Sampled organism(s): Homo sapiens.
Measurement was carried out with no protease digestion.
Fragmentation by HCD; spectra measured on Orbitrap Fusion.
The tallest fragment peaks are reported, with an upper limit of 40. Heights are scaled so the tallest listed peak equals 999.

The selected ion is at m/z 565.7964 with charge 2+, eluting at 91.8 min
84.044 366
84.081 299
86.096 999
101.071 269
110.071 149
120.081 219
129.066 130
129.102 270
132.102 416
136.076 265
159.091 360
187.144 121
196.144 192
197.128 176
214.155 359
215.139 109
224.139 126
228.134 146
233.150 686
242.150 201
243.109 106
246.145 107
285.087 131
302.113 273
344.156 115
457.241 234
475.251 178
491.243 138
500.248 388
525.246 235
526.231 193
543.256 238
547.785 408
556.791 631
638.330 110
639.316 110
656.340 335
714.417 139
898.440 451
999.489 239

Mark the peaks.
- immonium L/I, 86.10
- y2, 233.15
- precursor-H2O^2, 556.79
- b8, 898.44
- y1, 132.10
- immonium Q-NH3, 84.04
- immonium W, 159.09
- a2, 214.16
- b5, 656.34
- WD internal, 302.11
- a1, 101.07
- b9, 999.49
- b4, 543.26
- b4-H2O, 525.25
- y5-H2O, 457.24
- b2, 242.15
- b4-NH3, 526.23
- y5, 475.25
- IGG internal, 228.13
- b2-H2O, 224.14
- GGQT internal, 344.16
- b5-NH3, 639.32
- b5-H2O, 638.33
- y2-H2O, 215.14
- GGQ internal, 243.11

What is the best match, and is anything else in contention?
QIWDIGGQTI 0.99

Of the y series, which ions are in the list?
y1, y2 and y5.

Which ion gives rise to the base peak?
m/z 86.096: immonium L/I, the immonium ion of leucine or isoleucine.

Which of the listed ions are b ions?
b2, b4, b5, b8 and b9.